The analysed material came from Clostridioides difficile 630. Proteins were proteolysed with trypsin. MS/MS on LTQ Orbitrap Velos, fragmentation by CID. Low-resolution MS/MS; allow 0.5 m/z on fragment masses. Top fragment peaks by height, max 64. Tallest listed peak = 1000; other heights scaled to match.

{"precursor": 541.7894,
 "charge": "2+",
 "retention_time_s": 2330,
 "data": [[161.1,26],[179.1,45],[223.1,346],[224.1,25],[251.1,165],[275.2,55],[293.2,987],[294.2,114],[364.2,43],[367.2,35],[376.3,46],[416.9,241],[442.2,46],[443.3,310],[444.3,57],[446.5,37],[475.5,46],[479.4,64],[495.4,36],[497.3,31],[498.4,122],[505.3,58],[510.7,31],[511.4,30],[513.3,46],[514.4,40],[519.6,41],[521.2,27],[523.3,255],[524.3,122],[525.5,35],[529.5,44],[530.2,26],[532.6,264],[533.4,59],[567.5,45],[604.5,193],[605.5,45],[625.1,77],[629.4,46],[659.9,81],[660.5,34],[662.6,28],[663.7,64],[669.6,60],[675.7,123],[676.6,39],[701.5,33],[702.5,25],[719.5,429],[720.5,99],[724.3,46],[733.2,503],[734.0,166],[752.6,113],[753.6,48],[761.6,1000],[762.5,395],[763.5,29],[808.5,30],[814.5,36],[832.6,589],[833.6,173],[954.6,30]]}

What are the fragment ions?
223.1 [a2] | 251.1 [b2] | 275.2 [y2] | 364.2 [b3] | 376.3 [y3] | 416.9 [y7++] | 475.5 [y4] | 479.4 [b4] | 498.4 [y8++] | 604.5 [y5] | 605.5 [y5 M+1] | 701.5 [y6-H2O] | 719.5 [y6] | 720.5 [y6 M+1] | 808.5 [b7] | 814.5 [y7-H2O] | 832.6 [y7] | 833.6 [y7 M+1]

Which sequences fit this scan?
* SYLDEVTKK, 99%

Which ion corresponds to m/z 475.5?
What appears at m/z 475.5 is y4, namely the last 4 residues (VTKK), charge 1+.